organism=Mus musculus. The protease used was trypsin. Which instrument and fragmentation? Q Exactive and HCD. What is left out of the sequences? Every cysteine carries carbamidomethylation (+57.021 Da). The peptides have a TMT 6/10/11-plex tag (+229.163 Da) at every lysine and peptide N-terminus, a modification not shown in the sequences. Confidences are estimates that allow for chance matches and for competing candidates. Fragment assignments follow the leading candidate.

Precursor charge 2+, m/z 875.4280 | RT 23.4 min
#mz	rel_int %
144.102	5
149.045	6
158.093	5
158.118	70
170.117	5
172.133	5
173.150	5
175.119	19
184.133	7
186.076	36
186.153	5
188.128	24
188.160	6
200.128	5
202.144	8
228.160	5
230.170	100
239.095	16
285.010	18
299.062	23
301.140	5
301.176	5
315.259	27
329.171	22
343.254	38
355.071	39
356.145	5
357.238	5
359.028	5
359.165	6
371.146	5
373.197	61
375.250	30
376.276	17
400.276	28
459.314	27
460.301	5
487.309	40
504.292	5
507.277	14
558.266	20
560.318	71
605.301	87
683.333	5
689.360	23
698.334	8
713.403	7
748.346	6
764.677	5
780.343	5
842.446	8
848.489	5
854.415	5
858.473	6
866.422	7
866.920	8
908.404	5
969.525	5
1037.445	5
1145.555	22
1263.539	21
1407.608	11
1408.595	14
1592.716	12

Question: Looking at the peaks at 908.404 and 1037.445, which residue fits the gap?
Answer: Between the peaks lies a gap of 129.041, matching glutamate (E), for which the residue mass is 129.043.

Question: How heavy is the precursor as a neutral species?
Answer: 1748.841 Da = 2 × (m/z − 1.00728).

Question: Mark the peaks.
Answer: 175.12 -> y1 +R, 605.30 -> y5, 908.40 -> y8 +TSD, 1037.45 -> y9 +E, 1263.54 -> y11 +PE, 1407.61 -> y13 +GS, 343.25 -> b1 +L, 400.28 -> b2 +G, 487.31 -> b3 +S, 713.40 -> b5 +PE, 842.45 -> b6 +E, 1145.56 -> b9 +TSD, 158.09 -> y1-NH3, 359.17 -> y3-NH3, 315.26 -> a1, 459.31 -> a3, 866.42 -> precursor-H2O 2+, 866.92 -> precursor-NH3 2+, 356.15 -> internal PEE, 230.17 -> cleaved tag

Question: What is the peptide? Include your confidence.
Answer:
1) LGSPEETSDTQNSR, 0.99

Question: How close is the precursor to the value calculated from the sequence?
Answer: By calculation the m/z is 875.4263, which means an error of +2.0 ppm.